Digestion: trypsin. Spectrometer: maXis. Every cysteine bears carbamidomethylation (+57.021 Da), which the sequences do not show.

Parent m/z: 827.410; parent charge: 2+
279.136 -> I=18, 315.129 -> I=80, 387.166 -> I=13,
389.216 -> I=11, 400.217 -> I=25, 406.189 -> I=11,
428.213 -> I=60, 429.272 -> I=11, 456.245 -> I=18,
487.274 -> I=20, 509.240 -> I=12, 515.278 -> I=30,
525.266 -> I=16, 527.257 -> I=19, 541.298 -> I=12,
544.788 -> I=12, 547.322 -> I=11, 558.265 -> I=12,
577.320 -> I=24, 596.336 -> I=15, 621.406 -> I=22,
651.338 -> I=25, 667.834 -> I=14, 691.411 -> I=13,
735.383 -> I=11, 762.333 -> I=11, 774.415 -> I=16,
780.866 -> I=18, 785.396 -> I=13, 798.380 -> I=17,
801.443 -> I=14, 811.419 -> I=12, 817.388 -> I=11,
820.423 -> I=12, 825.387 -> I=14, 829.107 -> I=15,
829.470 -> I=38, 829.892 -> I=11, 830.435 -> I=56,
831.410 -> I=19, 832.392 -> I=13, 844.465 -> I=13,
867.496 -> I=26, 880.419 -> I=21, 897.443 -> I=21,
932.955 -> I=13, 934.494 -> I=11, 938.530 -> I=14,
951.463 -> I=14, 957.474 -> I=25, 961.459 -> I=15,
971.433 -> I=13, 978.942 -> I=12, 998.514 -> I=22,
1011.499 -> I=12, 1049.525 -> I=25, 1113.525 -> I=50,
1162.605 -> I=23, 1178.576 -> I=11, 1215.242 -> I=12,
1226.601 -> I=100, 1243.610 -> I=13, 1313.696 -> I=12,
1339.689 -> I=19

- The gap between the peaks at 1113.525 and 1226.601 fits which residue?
  The peaks are 113.076 apart, matching leucine or isoleucine (L/I) with residue mass 113.084.

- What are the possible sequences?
  ANEILDTVM(+15.99)NNYIK (99%)

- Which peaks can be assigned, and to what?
    651.338 y(5)+
  798.380 y(6)+
  897.443 y(7)+
  998.514 y(8)+
  1113.525 y(9)+
  1226.601 y(10)+
  1339.689 y(11)+
  315.129 b(3)+
  428.213 b(4)+
  541.298 b(5)+
  880.419 y(7)-NH3+
  934.494 y(8)-CH4SO+
  1049.525 y(9)-CH4SO+
  1162.605 y(10)-CH4SO+
  400.217 a(4)+

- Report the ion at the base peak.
  The peak at m/z 1226.601 is the ion y(10)+, which here means the last 10 residues (LDTVMNNYIK), charge 1+.

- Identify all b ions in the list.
  b3, b4 and b5.

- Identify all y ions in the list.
  y5, y6, y7, y8, y9, y10 and y11.